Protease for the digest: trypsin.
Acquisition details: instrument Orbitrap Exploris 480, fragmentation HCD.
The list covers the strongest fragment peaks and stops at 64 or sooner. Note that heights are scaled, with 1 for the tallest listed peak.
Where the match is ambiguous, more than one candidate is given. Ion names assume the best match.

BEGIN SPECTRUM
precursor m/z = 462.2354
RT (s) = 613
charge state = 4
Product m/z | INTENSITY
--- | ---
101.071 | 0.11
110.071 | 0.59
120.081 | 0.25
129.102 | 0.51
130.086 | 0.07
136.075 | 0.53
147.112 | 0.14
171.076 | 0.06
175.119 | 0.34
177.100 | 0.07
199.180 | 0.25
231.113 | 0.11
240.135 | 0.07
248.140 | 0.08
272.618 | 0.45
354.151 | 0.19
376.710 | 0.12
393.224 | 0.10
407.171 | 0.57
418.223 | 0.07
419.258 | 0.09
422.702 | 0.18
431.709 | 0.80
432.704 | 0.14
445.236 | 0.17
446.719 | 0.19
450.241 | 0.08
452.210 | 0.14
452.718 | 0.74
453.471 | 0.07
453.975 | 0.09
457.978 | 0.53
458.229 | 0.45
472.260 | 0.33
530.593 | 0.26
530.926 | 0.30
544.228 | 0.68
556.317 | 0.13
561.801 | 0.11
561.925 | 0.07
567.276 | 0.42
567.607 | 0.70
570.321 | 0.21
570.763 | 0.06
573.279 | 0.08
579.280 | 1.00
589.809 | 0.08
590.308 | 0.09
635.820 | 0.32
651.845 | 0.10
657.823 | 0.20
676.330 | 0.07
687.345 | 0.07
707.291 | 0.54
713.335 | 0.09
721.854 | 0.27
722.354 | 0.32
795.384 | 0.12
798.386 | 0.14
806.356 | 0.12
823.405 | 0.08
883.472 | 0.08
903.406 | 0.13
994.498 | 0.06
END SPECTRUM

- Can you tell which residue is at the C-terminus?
  R = arginine.

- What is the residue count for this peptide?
  Residues: 15.

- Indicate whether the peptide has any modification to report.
  Negative.

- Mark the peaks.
  175.119 [y1] | 407.171 [y3] | 544.228 [y4] | 272.618 [y4 2+] | 707.291 [y5] | 354.151 [y5 2+] | 806.356 [y6] | 903.406 [y7] | 452.210 [y7 2+] | 657.823 [y11 2+] | 721.854 [y12 2+] | 795.384 [y13 2+] | 530.593 [y13 3+] | 573.279 [y14 3+] | 472.260 [b8 2+] | 570.321 [b10 2+] | 651.845 [b11 2+] | 713.335 [y12-NH3 2+] | 240.135 [b2-NH3] | 120.081 [b2-H2O 2+] | 561.801 [b10-NH3 2+] | 457.978 [p-NH3 4+] | 101.071 [immonium Q] | 110.071 [immonium H] | 136.075 [immonium Y] | 458.229 [p-NH3 4+ 13C] | 530.926 [y13 3+ 13C] | 722.354 [y12 2+ 13C]

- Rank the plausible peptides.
  KQFQGRPTPVYHCER
Match confidence: 99%

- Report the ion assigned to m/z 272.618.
  m/z 272.618 is assigned as y4 2+, that is, the last 4 residues (HCER), charge 2+.

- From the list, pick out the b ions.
  b8, b10 and b11.

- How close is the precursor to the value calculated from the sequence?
  +1.1 ppm, based on a calculated m/z of 462.2349.